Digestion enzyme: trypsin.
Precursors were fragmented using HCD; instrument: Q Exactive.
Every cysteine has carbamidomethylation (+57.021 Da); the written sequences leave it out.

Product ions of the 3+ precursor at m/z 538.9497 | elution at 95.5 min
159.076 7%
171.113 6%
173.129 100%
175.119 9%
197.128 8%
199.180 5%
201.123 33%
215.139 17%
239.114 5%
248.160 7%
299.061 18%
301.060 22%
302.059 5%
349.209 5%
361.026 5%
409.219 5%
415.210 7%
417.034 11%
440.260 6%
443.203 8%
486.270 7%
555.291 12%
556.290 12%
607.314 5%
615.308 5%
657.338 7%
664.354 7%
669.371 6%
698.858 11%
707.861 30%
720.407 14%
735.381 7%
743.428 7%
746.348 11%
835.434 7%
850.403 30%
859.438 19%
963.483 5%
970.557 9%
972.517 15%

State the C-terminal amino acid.
K, lysine.

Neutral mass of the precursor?
The calculation (m/z − 1.00728) × 3 returns 1613.827 Da.

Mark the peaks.
y2: 248.16
y3: 349.21
y4: 486.27
y5: 615.31
y6: 746.35
y7: 859.44
y8: 972.52
y9^2+: 555.29
y11^2+: 657.34
y12^2+: 707.86
b2: 201.12
y12-18^2+: 698.86
b10-18^2+: 556.29
a2: 173.13
int. TG: 159.08
int. IT-18: 197.13
int. IT: 215.14
int. HT: 239.11
int. TGFH: 443.20

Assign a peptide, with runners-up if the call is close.
1. SITGFHLLMEHTTK - 99%

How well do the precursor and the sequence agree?
A theoretical m/z of 538.9485 puts the error at +2.3 ppm.